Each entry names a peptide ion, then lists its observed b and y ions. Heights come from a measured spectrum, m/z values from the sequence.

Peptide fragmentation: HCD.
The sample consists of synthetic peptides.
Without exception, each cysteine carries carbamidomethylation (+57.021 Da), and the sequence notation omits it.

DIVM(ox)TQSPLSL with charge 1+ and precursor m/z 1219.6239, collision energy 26
• 328.187 <110> [b(3)]
• 429.271 <629> [y(4)]
• 475.222 <470> [b(4)]
• 516.303 <390> [y(5)]
• 576.270 <380> [b(5)]
• 704.328 <240> [b(6)]
• 745.409 <160> [y(7)]
• 791.360 <999> [b(7)]
• 1001.497 <160> [b(9)]
• 1088.529 <120> [b(10)]

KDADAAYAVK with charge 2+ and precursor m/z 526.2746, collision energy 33
• 147.113 <695> [y(1)]
• 244.129 <126> [b(2)]
• 246.181 <291> [y(2)]
• 315.166 <76> [b(3)]
• 317.218 <202> [y(3)]
• 368.169 <51> [b(7)^2]
• 403.688 <51> [b(8)^2]
• 430.193 <101> [b(4)]
• 480.282 <126> [y(4)]
• 501.230 <51> [b(5)]
• 551.319 <101> [y(5)]
• 572.267 <202> [b(6)]
• 622.356 <240> [y(6)]
• 735.331 <228> [b(7)]
• 737.383 <215> [y(7)]
• 806.368 <518> [b(8)]
• 808.420 <518> [y(8)]
• 905.436 <228> [b(9)]
• 923.447 <999> [y(9)]

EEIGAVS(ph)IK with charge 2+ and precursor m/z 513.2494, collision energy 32
• 147.113 <120> [y(1)]
• 259.092 <719> [b(2)]
• 260.197 <140> [y(2)]
• 327.665 <20> [y(6)^2]
• 372.177 <20> [b(3)]
• 384.207 <80> [y(7)^2]
• 427.195 <170> [y(3)]
• 526.264 <70> [y(4)]
• 597.301 <130> [y(5)]
• 654.322 <999> [y(6)]
• 767.406 <250> [y(7)]
• 896.449 <10> [y(8)]

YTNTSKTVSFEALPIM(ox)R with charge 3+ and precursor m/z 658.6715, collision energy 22
• 175.119 <30> [y(1)]
• 265.118 <110> [b(2)]
• 266.649 <190> [y(4)^2]
• 323.191 <50> [y(5)^2]
• 423.231 <10> [y(7)^2]
• 435.238 <20> [y(3)]
• 448.230 <10> [b(8)^2]
• 491.746 <10> [b(9)^2]
• 496.765 <40> [y(8)^2]
• 532.291 <999> [y(4)]
• 565.280 <10> [b(10)^2]
• 629.801 <100> [b(11)^2]
• 645.375 <230> [y(5)]
• 665.320 <160> [b(12)^2]
• 695.336 <40> [b(6)]
• 716.412 <260> [y(6)]
• 721.862 <60> [b(13)^2]
• 796.384 <20> [b(7)]
• 845.455 <150> [y(7)]
• 855.448 <180> [y(15)^2]
• 895.452 <70> [b(8)]
• 905.972 <20> [y(16)^2]
• 982.484 <50> [b(9)]
• 992.523 <50> [y(8)]
• 1079.555 <70> [y(9)]
• 1129.552 <30> [b(10)]
• 1258.595 <20> [b(11)]
• 1279.672 <20> [y(11)]
• 1329.632 <80> [b(12)]
• 1442.716 <30> [b(13)]

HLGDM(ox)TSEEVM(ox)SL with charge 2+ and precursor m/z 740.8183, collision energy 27
• 110.071 <20> [imm H]
• 132.102 <90> [y(1)]
• 219.134 <609> [y(2)]
• 251.150 <90> [b(2)]
• 366.169 <559> [y(3)]
• 423.199 <50> [b(4)]
• 444.182 <50> [b(8)^2]
• 465.238 <90> [y(4)]
• 508.703 <320> [b(9)^2]
• 558.237 <300> [b(10)^2]
• 570.234 <70> [b(5)]
• 594.280 <20> [y(5)]
• 631.755 <220> [b(11)^2]
• 671.282 <110> [b(6)]
• 675.271 <50> [b(12)^2]
• 758.314 <120> [b(7)]
• 887.356 <260> [b(8)]
• 1016.399 <819> [b(9)]
• 1115.467 <999> [b(10)]
• 1262.503 <400> [b(11)]
• 1349.535 <30> [b(12)]

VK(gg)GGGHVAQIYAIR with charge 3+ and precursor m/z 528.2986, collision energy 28
• 175.119 <80> [y(1)]
• 261.655 <10> [y(4)^2]
• 288.203 <30> [y(2)]
• 325.672 <629> [b(6)^2]
• 342.214 <90> [b(2)]
• 359.240 <90> [y(3)]
• 375.206 <280> [b(7)^2]
• 382.227 <30> [y(6)^2]
• 410.725 <230> [b(8)^2]
• 417.745 <10> [y(7)^2]
• 467.279 <10> [y(8)^2]
• 474.754 <270> [b(9)^2]
• 513.278 <40> [b(5)]
• 522.303 <430> [y(4)]
• 531.296 <80> [b(10)^2]
• 535.809 <40> [y(9)^2]
• 564.320 <20> [y(10)^2]
• 592.830 <40> [y(11)^2]
• 612.828 <100> [b(11)^2]
• 621.341 <999> [y(12)^2]
• 635.388 <330> [y(5)]
• 648.346 <40> [b(12)^2]
• 650.337 <380> [b(6)]
• 742.410 <380> [y(13)^2]
• 749.405 <30> [b(7)]
• 763.446 <430> [y(6)]
• 820.442 <50> [b(8)]
• 834.483 <719> [y(7)]
• 933.552 <150> [y(8)]
• 948.501 <20> [b(9)]

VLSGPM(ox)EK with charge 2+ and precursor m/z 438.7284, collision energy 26
• 147.113 <20> [y(1)]
• 213.160 <250> [b(2)]
• 300.192 <20> [b(3)]
• 332.652 <40> [y(6)^2]
• 389.194 <20> [y(7)^2]
• 520.244 <60> [y(4)]
• 577.265 <120> [y(5)]
• 601.301 <70> [b(6)]
• 664.297 <999> [y(6)]
• 777.381 <140> [y(7)]

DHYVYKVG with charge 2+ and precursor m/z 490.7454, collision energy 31
• 175.108 <230> [y(2)]
• 253.093 <999> [b(2)]
• 303.203 <140> [y(3)]
• 416.156 <669> [b(3)]
• 433.232 <70> [y(7)^2]
• 453.229 <110> [b(7)^2]
• 466.266 <90> [y(4)]
• 515.225 <500> [b(4)]
• 565.334 <60> [y(5)]
• 678.288 <250> [b(5)]
• 728.398 <120> [y(6)]
• 806.383 <60> [b(6)]